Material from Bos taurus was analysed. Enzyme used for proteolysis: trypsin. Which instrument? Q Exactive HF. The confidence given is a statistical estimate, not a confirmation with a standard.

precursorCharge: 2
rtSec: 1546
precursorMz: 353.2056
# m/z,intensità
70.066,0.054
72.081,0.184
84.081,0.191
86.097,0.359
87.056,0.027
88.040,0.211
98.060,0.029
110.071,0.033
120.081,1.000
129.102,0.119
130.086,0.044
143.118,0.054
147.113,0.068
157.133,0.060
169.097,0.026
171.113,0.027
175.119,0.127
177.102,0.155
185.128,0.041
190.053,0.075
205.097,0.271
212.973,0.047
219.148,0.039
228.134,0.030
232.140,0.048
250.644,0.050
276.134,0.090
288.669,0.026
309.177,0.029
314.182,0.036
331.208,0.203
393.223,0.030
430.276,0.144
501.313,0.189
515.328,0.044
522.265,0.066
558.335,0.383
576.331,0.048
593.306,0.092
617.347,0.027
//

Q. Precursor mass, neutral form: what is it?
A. In daltons, 704.397, from (m/z − 1.00728) × 2.

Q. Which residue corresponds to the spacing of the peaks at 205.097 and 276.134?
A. The gap comes to 71.037. The residue that fits is alanine (A), residue mass 71.037.

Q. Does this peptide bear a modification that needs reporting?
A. No, none.

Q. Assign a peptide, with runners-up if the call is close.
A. FGAVVGR (0.99)

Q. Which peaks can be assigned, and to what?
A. {"72.081": "immonium V", "120.081": "immonium F", "143.118": "AV-CO internal", "171.113": "AV internal", "175.119": "y1+", "177.102": "a2+", "205.097": "b2+", "228.134": "GAV internal", "232.140": "y2+", "276.134": "b3+", "314.182": "y3-NH3+", "331.208": "y3+", "430.276": "y4+", "501.313": "y5+", "558.335": "y6+"}

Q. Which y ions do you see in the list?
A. y1, y2, y3, y4, y5 and y6.

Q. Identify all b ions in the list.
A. b2 and b3.